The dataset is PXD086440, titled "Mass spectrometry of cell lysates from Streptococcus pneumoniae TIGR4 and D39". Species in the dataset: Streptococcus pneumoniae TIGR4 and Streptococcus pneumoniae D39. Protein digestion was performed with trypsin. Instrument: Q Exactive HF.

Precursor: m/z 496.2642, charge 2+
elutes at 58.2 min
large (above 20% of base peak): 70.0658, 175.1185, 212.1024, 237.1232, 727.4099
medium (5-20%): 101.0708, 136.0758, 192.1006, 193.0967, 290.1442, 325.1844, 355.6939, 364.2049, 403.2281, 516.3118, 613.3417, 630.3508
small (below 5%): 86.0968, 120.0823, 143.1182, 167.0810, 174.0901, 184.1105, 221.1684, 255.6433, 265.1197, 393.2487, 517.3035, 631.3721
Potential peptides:
  TYPNLLDR: 0.99
Precursor error: +0.4 ppm
Share of listed intensity explained: 83%
Protein: Peptidase T (pepT, Q04KS5)
Residues: 2-9
Species: Streptococcus pneumoniae
Stretches of unproven order: T1-Y2
Interpreted peaks:
y1	175.1185
y2	290.1442
y3	403.2281
y4	516.3118
y5	630.3508
y6	727.4099
y6++	364.2049
b2	265.1197
y6-NH3++	355.6939
a2	237.1232
internal-PN	212.1024
internal-PNL	325.1844
P immonium	70.0658
L/I immonium	86.0968
Y immonium	136.0758